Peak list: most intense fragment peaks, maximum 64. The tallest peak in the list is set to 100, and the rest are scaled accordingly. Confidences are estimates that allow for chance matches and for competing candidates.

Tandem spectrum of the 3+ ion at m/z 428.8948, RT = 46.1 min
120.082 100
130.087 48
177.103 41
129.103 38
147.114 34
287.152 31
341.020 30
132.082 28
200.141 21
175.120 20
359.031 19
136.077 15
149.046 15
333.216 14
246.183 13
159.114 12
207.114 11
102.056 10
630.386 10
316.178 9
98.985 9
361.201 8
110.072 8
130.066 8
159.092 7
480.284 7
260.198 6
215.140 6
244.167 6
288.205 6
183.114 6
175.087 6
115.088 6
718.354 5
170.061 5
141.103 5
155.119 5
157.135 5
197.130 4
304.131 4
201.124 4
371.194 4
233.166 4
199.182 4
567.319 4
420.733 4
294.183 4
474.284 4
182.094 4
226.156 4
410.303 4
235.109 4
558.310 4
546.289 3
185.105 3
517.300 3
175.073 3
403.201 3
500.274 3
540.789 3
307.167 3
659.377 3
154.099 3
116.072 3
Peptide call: (cam)-FRIEDSFSVK 80%
Precursor neutral mass: 1283.663 Da
Assigned peaks: [(147.114, "y1"), (246.183, "y2"), (333.216, "y3"), (480.284, "y4"), (567.319, "y5"), (540.789, "y9^2+"), (361.201, "b2"), (474.284, "b3"), (718.354, "b5"), (403.201, "b6^2+"), (129.103, "y1-H2O"), (130.087, "y1-NH3"), (177.103, "a1"), (102.056, "imm. E"), (120.082, "imm. F")]

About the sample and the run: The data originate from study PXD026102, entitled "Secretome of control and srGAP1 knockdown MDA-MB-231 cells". The sample was sourced from Homo sapiens. The sample: strain: MDA-MB-231; material: conditioned medium (secretome); health: breast cancer; time: 48 h conditioning. Proteins were cut into peptides with trypsin. What were the spectra measured on? Q Exactive HF.